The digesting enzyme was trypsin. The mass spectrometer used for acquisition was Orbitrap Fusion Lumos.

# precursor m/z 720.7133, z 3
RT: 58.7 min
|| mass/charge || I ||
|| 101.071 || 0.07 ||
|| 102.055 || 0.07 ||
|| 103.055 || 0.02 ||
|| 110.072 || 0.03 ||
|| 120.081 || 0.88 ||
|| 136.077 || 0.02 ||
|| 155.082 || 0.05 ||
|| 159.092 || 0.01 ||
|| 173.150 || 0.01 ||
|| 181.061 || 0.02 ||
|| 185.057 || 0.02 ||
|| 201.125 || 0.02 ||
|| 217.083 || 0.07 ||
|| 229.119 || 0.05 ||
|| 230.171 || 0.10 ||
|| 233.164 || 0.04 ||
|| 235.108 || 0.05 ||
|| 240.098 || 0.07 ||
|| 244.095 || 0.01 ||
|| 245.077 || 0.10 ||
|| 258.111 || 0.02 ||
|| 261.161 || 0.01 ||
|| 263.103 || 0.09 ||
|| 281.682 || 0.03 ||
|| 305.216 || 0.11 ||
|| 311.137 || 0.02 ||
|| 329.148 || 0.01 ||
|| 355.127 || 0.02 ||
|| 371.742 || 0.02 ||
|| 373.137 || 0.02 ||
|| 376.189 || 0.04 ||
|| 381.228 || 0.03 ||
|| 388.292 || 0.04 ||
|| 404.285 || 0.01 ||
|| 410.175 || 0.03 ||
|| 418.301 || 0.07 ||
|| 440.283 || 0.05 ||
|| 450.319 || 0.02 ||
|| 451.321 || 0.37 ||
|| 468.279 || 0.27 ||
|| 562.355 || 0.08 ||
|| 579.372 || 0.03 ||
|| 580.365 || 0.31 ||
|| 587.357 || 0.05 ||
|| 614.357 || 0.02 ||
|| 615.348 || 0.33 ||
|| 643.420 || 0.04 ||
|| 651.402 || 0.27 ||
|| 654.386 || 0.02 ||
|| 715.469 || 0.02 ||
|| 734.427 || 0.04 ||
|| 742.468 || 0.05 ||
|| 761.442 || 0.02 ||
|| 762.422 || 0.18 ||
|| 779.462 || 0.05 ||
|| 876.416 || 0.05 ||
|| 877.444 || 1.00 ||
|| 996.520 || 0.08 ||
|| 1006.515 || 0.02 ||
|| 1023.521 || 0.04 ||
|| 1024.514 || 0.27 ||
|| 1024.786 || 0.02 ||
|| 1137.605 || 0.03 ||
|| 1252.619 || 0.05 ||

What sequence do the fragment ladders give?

The precursor at m/z 720.7133 with charge 3+ has a neutral mass of 2159.118 Da.

In the y series, reading runs from the C-terminus and begins at water plus a proton (19.018):
y1 451.321: +432.303 = K(+304.21)
y2 580.365: +129.044 = E
y3 651.402: +71.037 = A
y4 779.462: +128.060 = Q
From: last y ion; to: whole peptide (MH+); difference: 1380.66 = a gap of unknown composition

b fragments, read from the N-terminus, starting with one proton (1.007):
b1 468.279: +467.272 = Y with the terminal +304.21
b2 615.348: +147.069 = F
b3 762.422: +147.074 = F
b4 877.444: +115.022 = D
b5 1024.514: +147.070 = F
b6 1137.605: +113.091 = L/I
b7 1252.619: +115.014 = D

The complement of y 779.462 lies 129.05 from b 1252.619: E

The matched sequence, (+304.21)-YFFDFLDEQAEK(+304.21), has a theoretical mass of 2159.107 Da. The ladders do not distinguish L from I.

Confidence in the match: 99%
Fragment assignments: Imm-Q (101.07); Imm-E (102.06); Imm-F (120.08); Imm-Y (136.08); int(LD-CO) (201.13); int(DE-CO) (217.08); int(LD) (229.12); int(FL-CO) (233.16); int(FD-CO) (235.11); int(EQ-H2O) (240.10); int(DE) (245.08); int(EQ) (258.11); int(FL) (261.16); int(FD) (263.10); y2-H2O++ (281.68); tag ion (305.22); int(EQA-H2O) (311.14); int(EQA) (329.15); int(DEQ-H2O) (355.13); int(DEQ) (373.14); int(DFL) (376.19); y4-H2O++ (381.23); int(FFD) (410.18); a1 (440.28); y1 (451.32); b1 (468.28); y2-H2O (562.36); y2 (580.37); a2 (587.36); b2 (615.35); y3 (651.40); a3 (734.43); b3 (762.42); y4 (779.46); b4 (877.44); a5 (996.52); b5 (1024.51); b6 (1137.61); b7 (1252.62)